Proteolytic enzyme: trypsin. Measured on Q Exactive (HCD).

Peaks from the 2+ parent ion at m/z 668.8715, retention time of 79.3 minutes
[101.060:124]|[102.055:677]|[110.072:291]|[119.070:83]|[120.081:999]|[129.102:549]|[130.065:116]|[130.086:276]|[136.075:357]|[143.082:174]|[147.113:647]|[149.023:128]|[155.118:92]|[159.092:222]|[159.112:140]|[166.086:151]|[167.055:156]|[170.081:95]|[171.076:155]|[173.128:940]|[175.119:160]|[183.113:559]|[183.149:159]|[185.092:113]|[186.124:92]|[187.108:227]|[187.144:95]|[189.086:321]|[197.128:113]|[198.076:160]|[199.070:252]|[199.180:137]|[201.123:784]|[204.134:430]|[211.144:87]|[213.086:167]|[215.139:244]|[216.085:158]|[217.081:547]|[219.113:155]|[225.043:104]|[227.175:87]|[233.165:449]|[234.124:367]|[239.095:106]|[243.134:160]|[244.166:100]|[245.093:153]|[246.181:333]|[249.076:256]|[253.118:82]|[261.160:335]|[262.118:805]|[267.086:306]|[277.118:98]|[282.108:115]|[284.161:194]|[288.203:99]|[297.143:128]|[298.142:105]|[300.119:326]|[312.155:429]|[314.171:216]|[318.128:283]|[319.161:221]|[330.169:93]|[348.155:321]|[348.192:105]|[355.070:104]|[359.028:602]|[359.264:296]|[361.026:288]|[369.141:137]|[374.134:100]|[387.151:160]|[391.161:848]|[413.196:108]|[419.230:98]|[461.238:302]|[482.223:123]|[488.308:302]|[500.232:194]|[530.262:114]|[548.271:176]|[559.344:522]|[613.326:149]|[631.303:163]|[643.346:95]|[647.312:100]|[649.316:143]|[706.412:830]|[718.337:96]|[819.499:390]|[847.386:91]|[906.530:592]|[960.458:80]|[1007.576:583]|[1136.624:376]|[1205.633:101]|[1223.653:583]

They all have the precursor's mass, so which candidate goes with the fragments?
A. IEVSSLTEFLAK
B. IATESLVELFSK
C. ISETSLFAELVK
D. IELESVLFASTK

ISETSLFAELVK, choice C. Matching the b and y ions to the spectrum gives 3 for A, 2 for B, 13 for C and 3 for D.

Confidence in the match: secure
Fragment annotation: 102.055 imm. E; 120.081 imm. F; 129.102 y1-H2O; 130.086 y1-NH3; 147.113 y1; 173.128 a2; 183.113 b2-H2O; 201.123 b2; 246.181 y2; 300.119 internal SET-H2O; 312.155 b3-H2O; 314.171 internal AEL; 318.128 internal SET; 330.169 b3; 348.155 internal FAE; 348.192 internal SLF; 359.264 y3; 419.230 internal SLFA; 461.238 internal LFAE; 488.308 y4; 500.232 b5-H2O; 559.344 y5; 706.412 y6; 819.499 y7; 906.530 y8; 960.458 b9-H2O; 1007.576 y9; 1136.624 y10; 1205.633 y11-H2O; 1223.653 y11